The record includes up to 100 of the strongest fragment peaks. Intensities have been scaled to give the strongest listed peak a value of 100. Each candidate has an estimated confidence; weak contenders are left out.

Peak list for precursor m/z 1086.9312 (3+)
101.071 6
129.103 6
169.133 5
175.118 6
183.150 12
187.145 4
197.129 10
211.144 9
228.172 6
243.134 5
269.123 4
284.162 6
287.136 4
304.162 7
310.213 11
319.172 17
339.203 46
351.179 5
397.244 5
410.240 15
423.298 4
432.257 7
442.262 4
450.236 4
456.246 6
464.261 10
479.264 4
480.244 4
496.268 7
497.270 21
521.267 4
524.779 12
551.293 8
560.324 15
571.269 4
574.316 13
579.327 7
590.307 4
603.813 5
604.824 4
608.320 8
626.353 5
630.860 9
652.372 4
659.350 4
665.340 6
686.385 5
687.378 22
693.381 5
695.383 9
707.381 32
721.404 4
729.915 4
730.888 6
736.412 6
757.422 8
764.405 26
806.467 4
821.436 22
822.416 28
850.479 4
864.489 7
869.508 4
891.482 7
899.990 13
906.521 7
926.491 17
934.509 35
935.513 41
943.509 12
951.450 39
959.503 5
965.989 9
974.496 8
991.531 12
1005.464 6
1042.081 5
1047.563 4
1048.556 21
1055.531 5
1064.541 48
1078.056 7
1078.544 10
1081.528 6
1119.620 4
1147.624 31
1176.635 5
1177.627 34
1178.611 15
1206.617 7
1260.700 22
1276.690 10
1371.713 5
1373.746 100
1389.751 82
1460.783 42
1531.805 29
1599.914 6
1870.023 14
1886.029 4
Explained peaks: 101.071 Q immonium; 169.133 internal PV-CO; 175.118 y1; 183.150 internal PL-CO; 197.129 internal PV; 211.144 internal PL; 243.134 internal LE; 269.123 internal QAS-H2O; 284.162 internal SPV; 287.136 internal QAS; 310.213 internal PVI; 319.172 y3; 339.203 internal PLQ; 351.179 b3; 397.244 internal SPVI; 410.240 internal PLQA; 423.298 internal PVII; 432.257 y4; 464.261 b4; 496.268 b11²⁺; 497.270 internal PLQAS; 524.779 b12²⁺; 551.293 b5; 574.316 b13²⁺; 579.327 y5; 590.307 b6-H2O; 608.320 b6; 630.860 b14²⁺; 665.340 b7; 686.385 b15-H2O²⁺; 687.378 y13²⁺; 695.383 b15²⁺; 707.381 y7; 730.888 y14²⁺; 736.412 a8; 764.405 b8; 821.436 b9; 822.416 y8; 864.489 b18²⁺; 891.482 b19-NH3²⁺; 899.990 b19²⁺; 906.521 a10; 926.491 y18-H2O²⁺; 934.509 b10; 935.513 y18²⁺; 943.509 b20²⁺; 951.450 y9; 974.496 b11-NH3; 991.531 b11; 1047.563 y20-H2O²⁺; 1048.556 b12; 1064.541 y10; 1147.624 b13; 1177.627 y11; 1260.700 b14; 1276.690 y12; 1371.713 b15-H2O; 1373.746 y13; 1389.751 b15; 1460.783 y14; 1531.805 y15; 1599.914 b17; 1870.023 y18; 1886.029 b20
Leading candidate: NVHLSGGVGIGGVLEPLQASPVIIEDGAFIGSR
Probability: 90%
Formula: C145H236N40O45 | Precursor error: +9.5 ppm | Cleavages seen: 27 of 32 | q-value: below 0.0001 | Protein's organism: Cellulophaga lytica

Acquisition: Organisms in this study: Cellulophaga lytica and Pseudosulfitobacter pseudonitzschiae. Conditions of this sample: material: cells from agar colonies; medium: RMAR agar (1.2% agar). The protease here was trypsin. Note that the data were acquired on Orbitrap Exploris 480 with HCD fragmentation.